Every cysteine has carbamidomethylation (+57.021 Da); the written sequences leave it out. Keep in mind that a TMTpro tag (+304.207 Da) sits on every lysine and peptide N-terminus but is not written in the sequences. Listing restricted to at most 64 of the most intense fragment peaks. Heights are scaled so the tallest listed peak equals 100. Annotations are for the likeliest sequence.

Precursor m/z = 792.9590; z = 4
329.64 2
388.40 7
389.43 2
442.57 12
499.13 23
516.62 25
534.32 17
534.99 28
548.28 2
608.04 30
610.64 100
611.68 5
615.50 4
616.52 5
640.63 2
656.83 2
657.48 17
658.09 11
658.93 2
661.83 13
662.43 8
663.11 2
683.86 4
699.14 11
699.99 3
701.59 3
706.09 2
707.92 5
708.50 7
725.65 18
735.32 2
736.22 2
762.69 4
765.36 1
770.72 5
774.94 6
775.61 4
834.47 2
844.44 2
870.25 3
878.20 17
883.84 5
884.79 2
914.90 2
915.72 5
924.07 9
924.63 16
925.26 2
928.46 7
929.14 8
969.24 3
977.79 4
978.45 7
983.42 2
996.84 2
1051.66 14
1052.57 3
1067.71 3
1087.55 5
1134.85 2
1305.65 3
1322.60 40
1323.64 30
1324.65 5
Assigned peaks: 442.57 -> b6++, 499.13 -> b7++, 534.32 -> b8++, 608.04 -> b9++, 657.48 -> b4, 661.83 -> y12++, 870.25 -> y7, 878.20 -> y13++, 924.07 -> b12++, 928.46 -> y14++, 983.42 -> y8, 1051.66 -> y16++, 1067.71 -> b8, 1322.60 -> y12, 1323.64 -> y12 iso1
Possible sequences:
#1 ALAPLLLAFVTKPNGALETCSFAR, 99%
Modified residues: only the fixed ones; Elemental formula: C133[13C]14H240N32[15N]4O38S; Monoisotopic mass: 3167.8026 Da; Error: +1.4 ppm; Protein match: Ran GTPase-activating protein 1 (Rangap1, P46061); Measured neutral mass: 3167.807 Da

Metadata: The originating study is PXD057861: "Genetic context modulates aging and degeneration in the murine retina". Origin (species): Mus musculus. The sample: material: retina; mixed conditions: nine mouse strains at 4, 12 and 18 months, both sexes, plus pooled carrier channel. Proteins were cut into peptides with trypsin. Acquisition details: instrument Orbitrap Eclipse, fragmentation CID. Fragment masses are of low resolution, good to about 0.5 m/z.